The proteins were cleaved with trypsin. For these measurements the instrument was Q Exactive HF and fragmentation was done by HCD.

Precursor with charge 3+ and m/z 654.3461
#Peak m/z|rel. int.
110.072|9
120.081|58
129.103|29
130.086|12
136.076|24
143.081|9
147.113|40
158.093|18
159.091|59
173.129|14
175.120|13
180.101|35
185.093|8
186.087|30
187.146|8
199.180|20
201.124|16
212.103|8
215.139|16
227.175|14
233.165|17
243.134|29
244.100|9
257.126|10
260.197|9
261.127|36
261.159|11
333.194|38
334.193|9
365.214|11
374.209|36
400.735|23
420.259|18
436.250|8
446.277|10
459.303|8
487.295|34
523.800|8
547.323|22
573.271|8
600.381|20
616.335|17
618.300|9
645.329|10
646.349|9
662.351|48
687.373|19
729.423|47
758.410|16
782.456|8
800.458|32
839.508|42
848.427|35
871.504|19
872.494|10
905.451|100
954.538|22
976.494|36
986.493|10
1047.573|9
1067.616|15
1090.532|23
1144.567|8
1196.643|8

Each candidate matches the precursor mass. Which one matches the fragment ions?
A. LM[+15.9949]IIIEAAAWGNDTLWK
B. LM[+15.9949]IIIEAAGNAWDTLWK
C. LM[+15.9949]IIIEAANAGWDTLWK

The answer is C. Matched ions (b and y): 13 for A, 14 for B and 16 for C.

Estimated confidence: firm
Marked peaks: y1 147.113, y2 333.194, y3 446.277, y4 547.323, y5 662.351, y6 848.427, y7 905.451, y8 976.494, y9 1090.532, b2 261.127, b3 374.209, b4 487.295, b5 600.381, b6 729.423, b7 800.458, b8 871.504, y1-18 129.103, y1-17 130.086, y5-17 645.329, b7-18 782.456, a4 459.303, internal-AA 143.081, internal-AN-28 158.093, internal-AN 186.087, internal-TL-28 187.146, internal-II-28 199.180, internal-TL 215.139, internal-II 227.175, internal-IE 243.134, internal-AAN 257.126, immonium W 159.091